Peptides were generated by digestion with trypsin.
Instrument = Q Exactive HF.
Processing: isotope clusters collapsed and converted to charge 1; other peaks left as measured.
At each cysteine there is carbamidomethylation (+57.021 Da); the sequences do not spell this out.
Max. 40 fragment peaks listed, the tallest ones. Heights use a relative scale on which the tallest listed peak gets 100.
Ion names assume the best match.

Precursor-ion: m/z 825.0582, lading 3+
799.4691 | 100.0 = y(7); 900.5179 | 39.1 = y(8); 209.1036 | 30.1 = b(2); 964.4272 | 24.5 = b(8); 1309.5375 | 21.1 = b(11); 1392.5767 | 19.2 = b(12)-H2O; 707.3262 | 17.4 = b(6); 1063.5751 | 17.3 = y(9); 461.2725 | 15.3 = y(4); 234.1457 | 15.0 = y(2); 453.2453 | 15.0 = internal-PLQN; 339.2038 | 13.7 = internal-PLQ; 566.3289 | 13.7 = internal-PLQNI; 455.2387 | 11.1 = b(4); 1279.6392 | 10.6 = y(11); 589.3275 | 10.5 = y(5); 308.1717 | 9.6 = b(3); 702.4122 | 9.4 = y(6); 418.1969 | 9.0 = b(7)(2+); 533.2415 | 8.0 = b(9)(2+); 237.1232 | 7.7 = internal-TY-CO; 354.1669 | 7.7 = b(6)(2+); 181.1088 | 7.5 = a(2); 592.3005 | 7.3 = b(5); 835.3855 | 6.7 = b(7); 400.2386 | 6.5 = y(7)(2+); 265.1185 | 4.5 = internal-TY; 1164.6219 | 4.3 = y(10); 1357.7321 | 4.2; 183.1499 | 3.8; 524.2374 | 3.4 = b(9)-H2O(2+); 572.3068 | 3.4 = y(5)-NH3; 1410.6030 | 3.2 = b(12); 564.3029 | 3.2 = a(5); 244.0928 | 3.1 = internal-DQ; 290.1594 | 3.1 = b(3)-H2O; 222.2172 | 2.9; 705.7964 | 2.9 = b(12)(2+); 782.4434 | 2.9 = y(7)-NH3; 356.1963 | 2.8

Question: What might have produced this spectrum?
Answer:
1) HAVFHDQETEDTYTPLQNISK (99%)

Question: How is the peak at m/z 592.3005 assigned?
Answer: The ion b(5) gives the peak at m/z 592.3005; it corresponds to the first 5 residues (HAVFH), charge 1+.

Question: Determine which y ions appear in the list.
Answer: y2, y4, y5, y6, y7, y8, y9, y10 and y11.

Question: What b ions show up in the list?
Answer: b2, b3, b4, b5, b6, b7, b8, b9, b11 and b12.

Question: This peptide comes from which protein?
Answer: 2-oxoglutarate dehydrogenase, mitochondrial (VDGE_10018, A0A444RYP0), residues 706 to 726; it is shared, with other genes numbering 1.